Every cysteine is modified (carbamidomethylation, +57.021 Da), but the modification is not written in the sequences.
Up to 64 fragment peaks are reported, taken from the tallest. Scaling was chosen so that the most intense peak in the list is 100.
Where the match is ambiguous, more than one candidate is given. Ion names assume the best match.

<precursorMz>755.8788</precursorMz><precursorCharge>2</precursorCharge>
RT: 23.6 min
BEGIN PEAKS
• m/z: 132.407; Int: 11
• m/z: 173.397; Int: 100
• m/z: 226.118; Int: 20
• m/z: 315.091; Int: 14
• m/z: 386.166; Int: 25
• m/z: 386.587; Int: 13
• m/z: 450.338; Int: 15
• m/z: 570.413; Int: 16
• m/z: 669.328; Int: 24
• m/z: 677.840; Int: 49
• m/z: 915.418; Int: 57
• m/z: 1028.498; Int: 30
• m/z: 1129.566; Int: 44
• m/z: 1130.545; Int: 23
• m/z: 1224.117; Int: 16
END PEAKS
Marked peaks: 226.118 PQ internal, 386.166 y3, 669.328 y12-NH3²⁺, 677.840 y12²⁺, 915.418 y8, 1028.498 y9, 1129.566 y10
Suggested sequence: VGPQTISNSQLHTE 90%
PTMs: none; Chemical formula: C63H103N19O24; Theoretical neutral mass: 1509.7423 Da; Matched intensity: 55%; Measured neutral mass: 1509.743 Da; Termini: one end was not made by the enzyme; Order not fixed by the main ion series: V1-G2, P3-Q4, S7-L11, H12-E14

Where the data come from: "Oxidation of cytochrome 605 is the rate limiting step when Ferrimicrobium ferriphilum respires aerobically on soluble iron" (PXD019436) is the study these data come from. The sample was obtained from Ferrimicrobium acidiphilum DSM 19497. Experimental condition: run type: fraction series; strain: DSM 19497; material: cells; fraction: basic reverse phase fraction 01. The proteins underwent trypsin digestion. Instrument used: Orbitrap Fusion. Fragmentation used: HCD.